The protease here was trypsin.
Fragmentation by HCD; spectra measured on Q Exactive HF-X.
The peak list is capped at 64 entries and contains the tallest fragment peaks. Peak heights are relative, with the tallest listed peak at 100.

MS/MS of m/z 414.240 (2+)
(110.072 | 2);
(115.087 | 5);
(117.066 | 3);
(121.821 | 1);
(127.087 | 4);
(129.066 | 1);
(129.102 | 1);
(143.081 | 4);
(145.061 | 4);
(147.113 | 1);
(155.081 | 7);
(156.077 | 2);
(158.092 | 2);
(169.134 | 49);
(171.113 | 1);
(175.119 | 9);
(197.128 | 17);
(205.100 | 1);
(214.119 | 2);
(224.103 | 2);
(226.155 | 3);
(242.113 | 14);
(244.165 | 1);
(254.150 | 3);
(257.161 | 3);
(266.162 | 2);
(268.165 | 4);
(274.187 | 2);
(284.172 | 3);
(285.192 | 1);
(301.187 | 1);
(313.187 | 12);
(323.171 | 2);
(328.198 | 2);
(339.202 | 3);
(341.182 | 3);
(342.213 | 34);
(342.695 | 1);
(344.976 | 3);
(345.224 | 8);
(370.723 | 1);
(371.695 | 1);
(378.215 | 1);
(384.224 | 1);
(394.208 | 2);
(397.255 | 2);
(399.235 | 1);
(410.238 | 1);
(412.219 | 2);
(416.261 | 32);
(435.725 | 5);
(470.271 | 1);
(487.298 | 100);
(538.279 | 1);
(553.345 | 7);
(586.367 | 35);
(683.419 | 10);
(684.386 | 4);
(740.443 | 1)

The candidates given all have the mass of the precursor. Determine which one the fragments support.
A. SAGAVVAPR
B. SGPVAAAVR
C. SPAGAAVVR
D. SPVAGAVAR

SGPVAAAVR, option B.

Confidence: firm
Labelled peaks: [(115.087, "internal AA-CO"), (117.066, "a2"), (127.087, "internal GP-CO"), (143.081, "internal AA"), (145.061, "b2"), (155.081, "internal GP"), (158.092, "y1-NH3"), (169.134, "internal PV-CO"), (171.113, "internal VA"), (175.119, "y1"), (197.128, "internal PV"), (214.119, "a3"), (224.103, "b3-H2O"), (242.113, "b3"), (254.150, "internal GPV"), (257.161, "y2-NH3"), (268.165, "internal PVA"), (274.187, "y2"), (313.187, "a4"), (323.171, "b4-H2O"), (328.198, "y3-NH3"), (339.202, "internal PVAA"), (341.182, "b4"), (342.213, "y7^2"), (345.224, "y3"), (370.723, "y8^2"), (384.224, "a5"), (394.208, "b5-H2O"), (399.235, "y4-NH3"), (410.238, "internal PVAAA"), (412.219, "b5"), (416.261, "y4"), (470.271, "y5-NH3"), (487.298, "y5"), (586.367, "y6"), (683.419, "y7"), (740.443, "y8")]